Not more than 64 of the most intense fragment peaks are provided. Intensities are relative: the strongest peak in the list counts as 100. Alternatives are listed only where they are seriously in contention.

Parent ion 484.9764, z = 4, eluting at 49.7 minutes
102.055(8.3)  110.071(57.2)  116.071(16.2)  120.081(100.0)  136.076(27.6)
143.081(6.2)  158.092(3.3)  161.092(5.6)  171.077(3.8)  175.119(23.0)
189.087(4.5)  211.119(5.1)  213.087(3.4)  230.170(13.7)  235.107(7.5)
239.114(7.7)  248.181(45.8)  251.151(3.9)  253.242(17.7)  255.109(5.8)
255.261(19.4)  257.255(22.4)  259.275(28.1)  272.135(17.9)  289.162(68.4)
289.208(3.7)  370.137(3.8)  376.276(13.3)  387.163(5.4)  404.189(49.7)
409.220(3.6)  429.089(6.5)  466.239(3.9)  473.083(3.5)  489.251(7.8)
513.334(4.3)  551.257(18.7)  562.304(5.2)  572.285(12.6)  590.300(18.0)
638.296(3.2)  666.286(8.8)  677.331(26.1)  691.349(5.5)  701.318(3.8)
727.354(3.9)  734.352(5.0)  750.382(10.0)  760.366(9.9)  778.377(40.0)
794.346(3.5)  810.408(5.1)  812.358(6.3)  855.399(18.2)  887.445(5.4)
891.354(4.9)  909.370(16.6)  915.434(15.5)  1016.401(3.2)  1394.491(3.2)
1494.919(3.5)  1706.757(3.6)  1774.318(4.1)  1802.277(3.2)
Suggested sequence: [+229.1629]-STSGDTHLGGEDFDNR (confident)
Formula: C76[13C]4H122N23[15N]O32; Calculated monoisotopic mass: 1935.8762 Da; Matched intensity: 61%; Precursor neutral mass: 1935.876 Da
Peak assignments: 120.081 imm. F; 289.162 y2; 110.071 imm. H; 404.189 y3; 778.377 b6; 677.331 b5; 175.119 y1; 551.257 y4; 272.135 y2-NH3; 909.370 y8; 915.434 b7; 230.170 cleaved tag; 750.382 a6; 760.366 b6-H2O; 666.286 y5; 102.055 imm. E; 239.114 TH internal; 161.092 TS-CO internal; 387.163 y3-NH3; 887.445 a7; 562.304 b4; 211.119 TH-CO internal; 891.354 y8-H2O; 189.087 TS internal; 251.151 HL internal; 171.077 TS-H2O internal; 289.208 a1; 409.220 THLG internal; 158.092 y1-NH3

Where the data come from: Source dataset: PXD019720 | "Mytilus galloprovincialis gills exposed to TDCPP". In terms of species, the sample is from Mytilus galloprovincialis. Recorded for this sample: run type: fraction series; material: gills; mixed conditions: control, solvent control (acetone) and TDCPP 10 µg/L at 7 and 28 days; extract: high pH reversed-phase peptide fraction; fraction: fraction 1. The digesting enzyme was trypsin. Acquired on LTQ Orbitrap Elite.